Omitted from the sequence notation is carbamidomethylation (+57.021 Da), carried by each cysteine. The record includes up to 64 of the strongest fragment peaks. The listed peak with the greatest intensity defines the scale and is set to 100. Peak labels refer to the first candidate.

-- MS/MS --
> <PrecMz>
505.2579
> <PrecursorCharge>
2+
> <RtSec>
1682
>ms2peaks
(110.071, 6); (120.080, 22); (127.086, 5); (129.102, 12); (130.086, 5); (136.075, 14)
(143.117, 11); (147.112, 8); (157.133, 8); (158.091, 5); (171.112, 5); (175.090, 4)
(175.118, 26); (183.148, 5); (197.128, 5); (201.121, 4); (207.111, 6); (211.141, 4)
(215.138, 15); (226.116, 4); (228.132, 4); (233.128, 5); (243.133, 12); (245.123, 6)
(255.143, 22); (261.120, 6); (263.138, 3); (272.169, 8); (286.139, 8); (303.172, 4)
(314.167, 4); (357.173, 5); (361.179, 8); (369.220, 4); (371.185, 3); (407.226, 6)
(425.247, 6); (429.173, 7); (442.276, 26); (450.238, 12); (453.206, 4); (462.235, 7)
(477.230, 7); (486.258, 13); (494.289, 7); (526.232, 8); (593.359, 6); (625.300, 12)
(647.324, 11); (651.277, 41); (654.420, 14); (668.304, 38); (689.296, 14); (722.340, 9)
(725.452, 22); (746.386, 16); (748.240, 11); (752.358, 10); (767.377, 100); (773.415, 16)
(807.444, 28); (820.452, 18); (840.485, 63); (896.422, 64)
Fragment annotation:
y5 767.377
y6 896.422
y4-17 651.277
y4 668.304
y1 175.118
F immonium 120.080
a2 215.138
b2 243.133
y3 450.238
y1-17 158.091
y2 303.172
Call: LEVW(diox)FQR 90%
Modifications: dioxidation on W4; Calculated mass: 1008.5029 Da; Bond coverage: 6 of 6; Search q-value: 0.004; Residues the ladder does not order: none

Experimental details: The sample was prepared from Polytomella sp. SAG 198.80. Conditions of this sample: strain: SAG 198.80; material: cells; medium: HBP medium with butyrate (1 gC/L); time: exponential growth phase. Proteins were subjected to digestion with trypsin. The instrument used was Q Exactive HF.